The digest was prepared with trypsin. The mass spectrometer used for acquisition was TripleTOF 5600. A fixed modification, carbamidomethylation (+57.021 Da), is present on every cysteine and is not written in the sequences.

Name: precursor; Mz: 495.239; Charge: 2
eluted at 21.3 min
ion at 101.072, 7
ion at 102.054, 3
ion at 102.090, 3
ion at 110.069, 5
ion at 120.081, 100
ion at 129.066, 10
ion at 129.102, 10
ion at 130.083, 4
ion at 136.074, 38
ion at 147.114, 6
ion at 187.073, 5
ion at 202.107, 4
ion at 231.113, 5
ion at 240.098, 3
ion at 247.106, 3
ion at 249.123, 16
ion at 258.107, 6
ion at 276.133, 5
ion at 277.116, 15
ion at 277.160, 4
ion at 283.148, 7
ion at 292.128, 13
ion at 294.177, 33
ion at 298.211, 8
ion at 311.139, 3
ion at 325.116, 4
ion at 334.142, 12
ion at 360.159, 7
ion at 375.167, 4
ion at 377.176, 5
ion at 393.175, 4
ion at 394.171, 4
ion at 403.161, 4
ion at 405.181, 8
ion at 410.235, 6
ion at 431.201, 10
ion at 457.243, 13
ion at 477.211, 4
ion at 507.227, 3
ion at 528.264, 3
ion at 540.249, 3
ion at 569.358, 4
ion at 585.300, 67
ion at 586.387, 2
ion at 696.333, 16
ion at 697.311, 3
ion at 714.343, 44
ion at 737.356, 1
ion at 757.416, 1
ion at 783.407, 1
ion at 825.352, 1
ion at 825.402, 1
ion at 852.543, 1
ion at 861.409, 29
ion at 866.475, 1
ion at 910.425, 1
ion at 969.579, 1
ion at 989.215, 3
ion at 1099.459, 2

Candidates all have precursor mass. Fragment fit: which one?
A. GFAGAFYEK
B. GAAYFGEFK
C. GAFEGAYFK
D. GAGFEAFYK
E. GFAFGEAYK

Candidate C, GAFEGAYFK. b and y ions matched: 3 for A, 4 for B, 9 for C, 4 for D and 3 for E.

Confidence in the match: 99%
Peak labels: a(2) = 101.072; imm. E = 102.054; imm. F = 120.081; b(2) = 129.066; y(1)-H2O = 129.102; imm. Y = 136.074; y(1) = 147.114; int. EG = 187.073; int. EGA-H2O = 240.098; int. FE-CO = 249.123; int. EGA = 258.107; b(3) = 276.133; int. FE = 277.116; int. GAY = 292.128; y(2) = 294.177; int. YF = 311.139; b(4) = 405.181; y(3) = 457.243; y(5) = 585.300; y(6)-H2O = 696.333; y(6)-NH3 = 697.311; y(6) = 714.343; b(8)-H2O = 825.352; y(7) = 861.409